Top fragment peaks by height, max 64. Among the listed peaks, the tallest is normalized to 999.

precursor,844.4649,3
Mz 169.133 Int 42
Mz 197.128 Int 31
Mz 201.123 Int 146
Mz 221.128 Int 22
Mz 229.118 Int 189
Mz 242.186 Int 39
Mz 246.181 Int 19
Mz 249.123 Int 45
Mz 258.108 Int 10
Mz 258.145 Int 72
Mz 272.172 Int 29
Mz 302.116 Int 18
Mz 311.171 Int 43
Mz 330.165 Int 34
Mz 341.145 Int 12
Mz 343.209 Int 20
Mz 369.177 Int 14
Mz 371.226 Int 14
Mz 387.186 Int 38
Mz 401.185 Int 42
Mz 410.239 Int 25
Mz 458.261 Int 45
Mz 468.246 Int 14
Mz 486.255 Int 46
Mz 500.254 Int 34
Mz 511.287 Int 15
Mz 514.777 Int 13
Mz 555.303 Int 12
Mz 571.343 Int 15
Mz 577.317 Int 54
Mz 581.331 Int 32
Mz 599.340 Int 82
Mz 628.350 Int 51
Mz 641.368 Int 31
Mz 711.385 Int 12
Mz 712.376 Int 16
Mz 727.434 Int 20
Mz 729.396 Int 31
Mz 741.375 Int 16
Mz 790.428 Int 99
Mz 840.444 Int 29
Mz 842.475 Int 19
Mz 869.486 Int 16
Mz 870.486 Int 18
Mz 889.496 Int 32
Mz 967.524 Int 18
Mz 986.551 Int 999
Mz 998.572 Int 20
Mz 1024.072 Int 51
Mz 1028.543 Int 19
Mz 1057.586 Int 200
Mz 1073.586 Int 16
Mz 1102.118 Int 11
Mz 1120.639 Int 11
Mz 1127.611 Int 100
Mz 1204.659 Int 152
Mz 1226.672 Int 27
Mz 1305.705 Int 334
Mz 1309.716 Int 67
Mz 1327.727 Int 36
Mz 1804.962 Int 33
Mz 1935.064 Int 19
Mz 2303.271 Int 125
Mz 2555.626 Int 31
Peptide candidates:
1. VETGVLKPGM(ox)VVTFAPVNVTTEVK - 98%
PTMs: oxidation on M10
Molecular formula: C114H191N27O35S
Calculated mass: 2530.3717 Da
Matched intensity: 88%
Bond coverage: 16 of 23
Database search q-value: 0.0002
Neutral mass: 2530.373 Da
Residues whose order the peaks leave open: V1-E2, P8-M10, N18-V19, T20-E22, V23-K24
Peaks accounted for: 169.13 (internal PV-CO), 197.13 (internal PV), 201.12 (a2), 221.13 (internal TF-CO), 229.12 (b2), 242.19 (internal LK), 246.18 (y2), 249.12 (internal TF), 258.15 (internal TGV), 302.12 (internal PGM(ox)), 311.17 (internal PVN), 330.17 (b3), 369.18 (b4-H2O), 371.23 (internal TGVL), 387.19 (b4), 401.19 (internal PGM(ox)V), 410.24 (internal PVNV), 458.26 (y4-H2O), 468.25 (b5-H2O), 486.26 (b5), 500.25 (internal PGM(ox)VV), 511.29 (internal PVNVT), 514.78 (b10(2+)), 555.30 (b11-H2O(2+)), 571.34 (a6), 577.32 (y5), 581.33 (b6-H2O), 599.34 (b6), 727.43 (b7), 790.43 (y7), 889.50 (y8), 986.55 (y9), 1028.54 (b10), 1057.59 (y10), 1127.61 (b11), 1204.66 (y11), 1226.67 (b12), 1305.71 (y12), 1309.72 (b13-H2O), 1327.73 (b13), 1804.96 (y17), 2303.27 (y22)

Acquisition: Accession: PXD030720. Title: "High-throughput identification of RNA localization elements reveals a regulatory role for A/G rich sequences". This sample is of Mus musculus origin. Recorded for this sample: material: RNA pull-down eluate from differentiated neuronal cell lysate; extract: desthiobiotinylated RNA affinity purification. Digestion enzyme: trypsin. The spectra were recorded on Q Exactive HF. Where isotope peaks gave a fragment's charge, it was converted to its singly charged m/z.